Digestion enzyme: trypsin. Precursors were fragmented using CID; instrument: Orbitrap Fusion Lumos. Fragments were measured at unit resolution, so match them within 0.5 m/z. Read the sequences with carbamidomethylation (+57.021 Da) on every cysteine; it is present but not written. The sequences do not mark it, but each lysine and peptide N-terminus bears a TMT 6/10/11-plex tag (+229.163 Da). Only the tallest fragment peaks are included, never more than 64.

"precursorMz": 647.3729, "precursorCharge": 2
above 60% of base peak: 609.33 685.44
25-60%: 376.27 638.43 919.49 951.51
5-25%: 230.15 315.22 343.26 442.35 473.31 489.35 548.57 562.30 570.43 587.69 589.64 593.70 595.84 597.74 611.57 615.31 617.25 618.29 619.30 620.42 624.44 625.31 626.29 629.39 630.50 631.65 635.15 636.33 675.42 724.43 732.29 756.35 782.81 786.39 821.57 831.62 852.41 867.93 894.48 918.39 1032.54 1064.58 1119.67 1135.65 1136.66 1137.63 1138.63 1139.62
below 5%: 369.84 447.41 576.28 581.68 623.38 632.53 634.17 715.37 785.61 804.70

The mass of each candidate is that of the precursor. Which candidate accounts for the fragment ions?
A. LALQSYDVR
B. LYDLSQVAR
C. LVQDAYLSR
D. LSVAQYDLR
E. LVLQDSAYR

C. Matches among the b and y ions: 3 for A, 5 for B, 12 for C, 3 for D and 7 for E.

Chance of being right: 99%
Ions assigned: {"a1": 315.22, "b1": 343.26, "b2": 442.35, "b3": 570.43, "y5": 609.33, "parent-H2O 2+": 638.43, "b4": 685.44, "y6": 724.43, "b5": 756.35, "y7": 852.41, "b6": 919.49, "y8": 951.51, "b7": 1032.54, "b8": 1119.67}